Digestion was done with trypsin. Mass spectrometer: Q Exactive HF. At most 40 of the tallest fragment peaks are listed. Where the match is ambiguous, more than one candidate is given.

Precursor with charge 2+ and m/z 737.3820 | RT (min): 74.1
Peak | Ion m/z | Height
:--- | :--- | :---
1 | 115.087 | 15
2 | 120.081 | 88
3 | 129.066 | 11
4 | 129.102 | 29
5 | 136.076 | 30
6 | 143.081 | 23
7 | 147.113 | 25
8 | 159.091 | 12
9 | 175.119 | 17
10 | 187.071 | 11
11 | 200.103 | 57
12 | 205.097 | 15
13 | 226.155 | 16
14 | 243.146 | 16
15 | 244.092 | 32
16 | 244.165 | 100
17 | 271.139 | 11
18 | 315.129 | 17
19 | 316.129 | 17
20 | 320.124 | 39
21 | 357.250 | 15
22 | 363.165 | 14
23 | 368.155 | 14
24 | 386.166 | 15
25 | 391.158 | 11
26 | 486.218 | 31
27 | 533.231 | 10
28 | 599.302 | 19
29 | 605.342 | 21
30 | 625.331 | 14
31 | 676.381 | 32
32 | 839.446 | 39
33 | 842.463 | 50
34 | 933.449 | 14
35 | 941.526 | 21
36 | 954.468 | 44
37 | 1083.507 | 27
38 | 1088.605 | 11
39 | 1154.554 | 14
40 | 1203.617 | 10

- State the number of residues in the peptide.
  15 residues in total.

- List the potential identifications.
  1) AAGADFVGGEELIPK, probability 99%

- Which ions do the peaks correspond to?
  a2 at 115.087, F immonium at 120.081, int(AG) at 129.066, y1-H2O at 129.102, b2 at 143.081, y1 at 147.113, int(AD) at 187.071, b3 at 200.103, y2-H2O at 226.155, a4 at 243.146, int(GAD) at 244.092, y2 at 244.165, b4 at 271.139, int(AGAD) at 315.129, y3 at 357.250, b5-H2O at 368.155, b5 at 386.166, int(GADF) at 391.158, b6 at 533.231, y8 at 842.463, y9 at 941.526, y10 at 1088.605, y11 at 1203.617

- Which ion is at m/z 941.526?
  At m/z 941.526 the ion is y9, which denotes the last 9 residues (VGGEELIPK), charge 1+.

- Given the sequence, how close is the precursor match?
  Referenced to the computed m/z of 737.3828, the error is -1.1 ppm.